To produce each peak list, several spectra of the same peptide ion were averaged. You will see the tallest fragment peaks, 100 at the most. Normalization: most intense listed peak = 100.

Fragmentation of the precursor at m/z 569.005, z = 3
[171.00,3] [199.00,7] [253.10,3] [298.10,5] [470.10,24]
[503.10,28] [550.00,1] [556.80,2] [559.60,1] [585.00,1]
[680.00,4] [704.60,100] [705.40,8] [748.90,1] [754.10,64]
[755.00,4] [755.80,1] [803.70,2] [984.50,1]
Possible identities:
1. VVVPAAIAPEINDKIR	90%
Mods: none; Molecular formula: C77H133N21O22; Matched intensity: 90%; Bond coverage: 4 of 15; From protein: D-alanine--D-alanine ligase A (ddlA, P0A6J8); Position in protein: 268-283
Fragment ions:
| m/z | ion |
|---|---|
| 704.60 | y13²⁺ |
| 754.10 | y14²⁺ |
| 503.10 | y14³⁺ |
| 470.10 | y13³⁺ |
| 199.00 | b2 |
| 298.10 | b3 |
| 171.00 | a2 |
| 803.70 | y15²⁺ |
| 984.50 | y8 |

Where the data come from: The analysed material came from Escherichia coli. The spectra were recorded with CID fragmentation. The fragment scans are low resolution (about ±0.5 m/z).